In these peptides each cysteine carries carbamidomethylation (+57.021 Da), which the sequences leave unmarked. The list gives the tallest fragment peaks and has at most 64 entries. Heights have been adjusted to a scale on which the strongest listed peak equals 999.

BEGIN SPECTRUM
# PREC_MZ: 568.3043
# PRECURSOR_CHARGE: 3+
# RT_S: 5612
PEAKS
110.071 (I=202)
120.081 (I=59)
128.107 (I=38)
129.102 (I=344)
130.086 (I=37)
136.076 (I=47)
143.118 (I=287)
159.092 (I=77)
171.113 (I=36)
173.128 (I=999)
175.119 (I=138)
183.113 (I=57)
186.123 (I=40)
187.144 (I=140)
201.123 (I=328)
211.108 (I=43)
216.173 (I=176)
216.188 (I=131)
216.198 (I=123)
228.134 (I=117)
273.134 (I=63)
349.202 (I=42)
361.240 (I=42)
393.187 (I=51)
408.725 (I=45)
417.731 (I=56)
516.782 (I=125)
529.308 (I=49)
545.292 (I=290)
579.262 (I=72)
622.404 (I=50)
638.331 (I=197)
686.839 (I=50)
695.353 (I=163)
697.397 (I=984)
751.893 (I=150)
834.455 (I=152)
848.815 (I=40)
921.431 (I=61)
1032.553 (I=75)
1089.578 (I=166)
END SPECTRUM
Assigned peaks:
* 175.119 = y1 +R
* 529.308 = y5
* 697.397 = y7 +PA
* 349.202 = y7^2+
* 834.455 = y8 +H
* 417.731 = y8^2+
* 1032.553 = y10 +PT
* 516.782 = y10^2+
* 1089.578 = y11 +G
* 545.292 = y11^2+
* 638.331 = y12^2+ +W
* 695.353 = y13^2+ +N
* 751.893 = y14^2+ +L
* 201.123 = b2 +TV
* 408.725 = y8-H2O^2+
* 686.839 = y13-NH3^2+
* 183.113 = b2-H2O
* 173.128 = a2
* 228.134 = LN internal
* 393.187 = GPTH internal
* 110.071 = Imm-H
* 159.092 = Imm-W
ID: TVLNWGPTHPASGPIR
Match confidence: near certain
Modified residues: none
Calculated mass: 1701.8951 Da
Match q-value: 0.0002
Precursor neutral mass: 1701.891 Da

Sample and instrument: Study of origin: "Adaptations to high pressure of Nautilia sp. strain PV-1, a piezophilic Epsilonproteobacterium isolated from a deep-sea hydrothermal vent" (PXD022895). Sample from Nautilia sp. PV-1. The sample was digested using trypsin. Mass spectrometer: Q Exactive HF.